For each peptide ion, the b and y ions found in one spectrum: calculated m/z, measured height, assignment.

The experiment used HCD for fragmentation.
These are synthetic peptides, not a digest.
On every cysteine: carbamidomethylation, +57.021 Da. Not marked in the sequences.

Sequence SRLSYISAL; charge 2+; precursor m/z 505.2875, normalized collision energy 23
[132.1019,58] [y1]
[203.1390,46] [y2]
[244.1404,1] [b2]
[290.1711,25] [y3]
[360.7056,5] [b6^2]
[403.2551,4] [y4]
[404.2216,13] [b7^2]
[439.7402,15] [b8^2]
[444.2565,3] [b4]
[566.3184,3] [y5]
[607.3198,23] [b5]
[720.4039,81] [b6]
[807.4359,76] [b7]
[878.4730,100] [b8]

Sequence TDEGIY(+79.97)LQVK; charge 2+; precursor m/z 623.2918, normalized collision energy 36
[147.1128,21] [y1]
[217.0819,100] [b2]
[246.1812,22] [y2]
[346.1245,8] [b3]
[374.2398,20] [y3]
[403.1460,10] [b4]
[422.2224,11] [y6^2]
[450.7332,5] [y7^2]
[487.3239,32] [y4]
[730.3535,91] [y5]
[843.4376,16] [y6]
[900.4590,57] [y7]
[1029.5016,7] [y8]
[1144.5286,4] [y9]

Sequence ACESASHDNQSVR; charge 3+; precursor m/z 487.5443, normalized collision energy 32
[175.1190,26] [y1]
[232.0750,42] [b2]
[274.1874,2] [y2]
[361.2194,19] [y3]
[428.2070,66] [y7^2]
[471.7230,52] [y8^2]
[489.2780,12] [y4]
[507.2416,31] [y9^2]
[550.7576,94] [y10^2]
[603.3209,37] [y5]
[615.2789,100] [y11^2]
[695.2943,28] [y12^2]
[718.3478,67] [y6]
[855.4067,25] [y7]
[942.4388,25] [y8]
[1013.4759,4] [y9]
[1100.5079,3] [y10]

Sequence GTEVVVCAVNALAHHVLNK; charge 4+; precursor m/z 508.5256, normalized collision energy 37
[131.0815,95] [y2^2]
[147.1128,49] [y1]
[159.0764,86] [b2]
[261.1557,100] [y2]
[288.1190,61] [b3]
[374.2398,51] [y3]
[387.1874,65] [b4]
[409.7352,26] [y7^2]
[466.2773,41] [y8^2]
[473.3082,43] [y4]
[486.2558,59] [b5]
[501.7958,52] [y9^2]
[558.8173,93] [y10^2]
[585.3243,17] [b6]
[608.3515,55] [y11^2]
[610.3671,80] [y5]
[643.8701,61] [y12^2]
[723.8854,65] [y13^2]
[747.4260,76] [y6]
[773.4196,19] [y14^2]
[818.4631,90] [y7]
[822.9538,9] [y15^2]
[931.5472,49] [y8]
[1002.5844,32] [y9]
[1116.6272,56] [y10]
[1215.6957,10] [y11]

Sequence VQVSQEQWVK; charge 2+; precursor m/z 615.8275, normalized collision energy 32
[147.1128,11] [y1]
[228.1343,100] [b2]
[246.1812,6] [y2]
[327.2027,9] [b3]
[432.2605,13] [y3]
[452.7298,1] [y7^2]
[560.3191,9] [y4]
[566.2933,1] [y9^2]
[671.3359,3] [b6]
[689.3617,10] [y5]
[799.3945,2] [b7]
[817.4203,7] [y6]
[904.4523,49] [y7]
[1003.5208,66] [y8]
[1131.5793,2] [y9]

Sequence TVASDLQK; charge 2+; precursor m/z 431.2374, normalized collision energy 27
[147.1128,2] [y1]
[201.1234,26] [b2]
[272.1605,1] [b3]
[275.1714,5] [y2]
[359.1925,2] [b4]
[388.2554,4] [y3]
[503.2824,2] [y4]
[590.3144,11] [y5]
[661.3515,100] [y6]
[760.4199,3] [y7]

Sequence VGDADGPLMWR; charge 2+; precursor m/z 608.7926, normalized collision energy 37
[157.0972,17] [b2]
[175.1190,27] [y1]
[272.1241,34] [b3]
[351.6914,4] [y5^2]
[361.1983,19] [y2]
[492.2387,12] [y3]
[515.2096,5] [b6]
[605.3228,6] [y4]
[702.3755,25] [y5]
[759.3970,100] [y6]
[874.4240,26] [y7]
[945.4611,17] [y8]
[1117.5095,23] [y10]

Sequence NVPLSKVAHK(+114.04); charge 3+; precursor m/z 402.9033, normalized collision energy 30
[214.1186,27] [b2]
[261.1557,25] [y1]
[392.2272,11] [y6^2]
[398.2146,25] [y2]
[448.7693,15] [y7^2]
[497.2956,100] [y8^2]
[568.3202,16] [y4]
[696.4152,7] [y5]
[783.4471,73] [y6]
[896.5312,16] [y7]